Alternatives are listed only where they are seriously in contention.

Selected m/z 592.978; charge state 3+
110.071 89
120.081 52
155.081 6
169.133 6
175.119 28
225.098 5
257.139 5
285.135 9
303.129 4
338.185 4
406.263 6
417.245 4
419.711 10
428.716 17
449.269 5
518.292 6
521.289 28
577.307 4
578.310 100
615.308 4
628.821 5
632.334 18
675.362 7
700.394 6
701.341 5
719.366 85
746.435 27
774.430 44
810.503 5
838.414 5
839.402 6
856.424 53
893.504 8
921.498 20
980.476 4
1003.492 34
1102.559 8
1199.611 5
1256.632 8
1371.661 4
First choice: [TMTpro]-TDGPVFHSNTLER
Assignment confidence: very high
PTMs: a TMTpro tag on the N-terminus; Matched intensity: 95%; Bond coverage: 11 of 12; Order not fixed by the main ion series: L11-E12
Ions assigned:
110.071 Imm-H
120.081 Imm-F
155.081 internal GP
175.119 y1
225.098 internal HS
257.139 internal FH-CO
285.135 internal FH
303.129 internal SNT
406.263 b1
417.245 y3
419.711 y7-H2O²⁺
428.716 y7²⁺
518.292 y4
521.289 b2
578.310 b3
615.308 y5-NH3
628.821 y11²⁺
632.334 y5
675.362 b4
719.366 y6
746.435 a5
774.430 b5
838.414 y7-H2O
839.402 y7-NH3
856.424 y7
893.504 a6
921.498 b6
1003.492 y8
1102.559 y9
1199.611 y10
1256.632 y11
1371.661 y12

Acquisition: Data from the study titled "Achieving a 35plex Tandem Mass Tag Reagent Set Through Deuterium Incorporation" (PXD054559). Source species: Homo sapiens. Digested with trypsin. Dissociation method: HCD.